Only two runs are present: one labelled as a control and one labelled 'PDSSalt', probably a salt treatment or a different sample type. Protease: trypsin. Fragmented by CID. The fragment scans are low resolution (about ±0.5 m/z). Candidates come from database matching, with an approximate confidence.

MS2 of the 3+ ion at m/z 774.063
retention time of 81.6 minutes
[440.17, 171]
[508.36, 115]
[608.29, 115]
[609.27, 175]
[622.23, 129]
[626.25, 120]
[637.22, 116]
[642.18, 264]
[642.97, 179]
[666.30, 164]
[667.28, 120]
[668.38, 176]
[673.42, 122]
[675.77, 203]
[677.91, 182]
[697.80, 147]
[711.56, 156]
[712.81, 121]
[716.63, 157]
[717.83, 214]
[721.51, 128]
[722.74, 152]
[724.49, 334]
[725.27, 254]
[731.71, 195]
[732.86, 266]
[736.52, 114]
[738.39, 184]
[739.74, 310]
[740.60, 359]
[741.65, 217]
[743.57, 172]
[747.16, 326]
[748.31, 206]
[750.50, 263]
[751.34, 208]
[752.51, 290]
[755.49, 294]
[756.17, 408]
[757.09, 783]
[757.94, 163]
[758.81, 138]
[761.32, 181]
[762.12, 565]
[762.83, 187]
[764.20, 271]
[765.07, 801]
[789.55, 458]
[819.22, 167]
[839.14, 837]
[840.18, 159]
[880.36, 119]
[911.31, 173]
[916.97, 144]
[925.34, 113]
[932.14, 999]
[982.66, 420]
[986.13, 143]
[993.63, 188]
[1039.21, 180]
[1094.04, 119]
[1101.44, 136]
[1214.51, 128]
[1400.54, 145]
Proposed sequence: ENLTWVVQMLEHPSPAVDVR
Match confidence: 0.99
Mods: none
Theoretical neutral mass: 2319.1682 Da
Explained intensity: 28%
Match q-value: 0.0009
Measured neutral mass: 2319.167 Da
Residues whose order the peaks leave open: E1-N2, E11-A16, V17-R20
Peaks accounted for: 675.77 (y12^2), 739.74 (y13^2), 839.14 (y15^2), 932.14 (y16^2), 982.66 (y17^2), 1039.21 (y18^2), 1101.44 (b9), 1214.51 (b10), 916.97 (b16^2), 440.17 (b4-H2O), 626.25 (b5-H2O), 743.57 (y7 or b6), 789.55 (y14^2 or b13^2)